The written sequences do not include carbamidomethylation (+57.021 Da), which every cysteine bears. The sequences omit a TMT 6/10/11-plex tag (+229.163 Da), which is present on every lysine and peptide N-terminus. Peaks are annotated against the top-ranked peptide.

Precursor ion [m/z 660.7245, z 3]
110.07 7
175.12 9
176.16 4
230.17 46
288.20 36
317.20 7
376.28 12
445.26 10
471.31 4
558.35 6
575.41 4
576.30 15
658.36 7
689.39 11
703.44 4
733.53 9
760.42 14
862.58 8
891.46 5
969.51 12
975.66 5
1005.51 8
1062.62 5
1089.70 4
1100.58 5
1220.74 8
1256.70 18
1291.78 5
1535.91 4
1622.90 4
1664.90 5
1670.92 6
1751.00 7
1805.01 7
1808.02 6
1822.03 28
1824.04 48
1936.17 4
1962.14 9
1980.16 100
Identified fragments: 1980.16 = precursor+, 230.17 = whole tag, 576.30 = b3+, 760.42 = b5+, 376.28 = y1+, 689.39 = b4+, 445.26 = b2+, 733.53 = y2+, 1005.51 = b7+, 1220.74 = y6+, 862.58 = y3+, 317.20 = b1+, 975.66 = y4+, 891.46 = b6+, 1291.78 = y7+, 1100.58 = b8-H2O+, 1535.91 = y9+, 1089.70 = y5+
Interpretation: SQMLAMNIEKK (confidence 99%)
Modifications: only the fixed ones
Error: +0.0 ppm
Explained intensity: 54%
Protein: Eukaryotic translation initiation factor 3 subunit E (EIF3E, P60228)
Measured neutral mass: 1979.152 Da
Order not fixed by the main ion series: none

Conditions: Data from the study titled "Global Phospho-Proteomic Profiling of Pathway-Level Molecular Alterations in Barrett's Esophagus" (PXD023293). The sample under study is from Homo sapiens. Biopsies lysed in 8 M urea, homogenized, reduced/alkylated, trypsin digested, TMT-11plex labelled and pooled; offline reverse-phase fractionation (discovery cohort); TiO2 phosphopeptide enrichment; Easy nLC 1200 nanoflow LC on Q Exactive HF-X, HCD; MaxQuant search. The protease here was trypsin. The spectra were recorded on Q Exactive HF-X. Charge deconvolution was applied to those fragments whose charge was readable.